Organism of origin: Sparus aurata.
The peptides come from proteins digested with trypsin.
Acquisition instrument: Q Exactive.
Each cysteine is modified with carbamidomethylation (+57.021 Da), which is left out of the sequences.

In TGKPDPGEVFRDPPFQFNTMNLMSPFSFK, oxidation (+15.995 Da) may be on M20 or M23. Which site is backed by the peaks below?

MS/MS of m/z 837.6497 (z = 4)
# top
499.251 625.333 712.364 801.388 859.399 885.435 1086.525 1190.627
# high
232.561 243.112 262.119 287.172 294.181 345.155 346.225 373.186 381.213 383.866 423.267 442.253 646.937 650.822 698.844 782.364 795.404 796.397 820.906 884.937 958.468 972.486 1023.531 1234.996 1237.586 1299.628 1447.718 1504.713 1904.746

The peptide is TGKPDPGEVFRDPPFQFNTMNLM[Oxidation]SPFSFK, with the modification on M23. y7 at 859.399, y8 at 972.486 and y9 at 1086.525 can be explained by M23 but not by M20.

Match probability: 99%
Ions assigned: 294.181 is y2, 381.213 is y3, 625.333 is y5, 712.364 is y6, 859.399 is y7, 972.486 is y8, 1086.525 is y9, 287.172 is b3, 499.251 is b5, 782.364 is b8, 1299.628 is b12, 698.844 is b13(2+), 820.906 is b15(2+), 884.937 is b16(2+), 958.468 is b17(2+), 795.404 is y7-CH4SO, 262.119 is internal FN, 373.186 is internal PFQ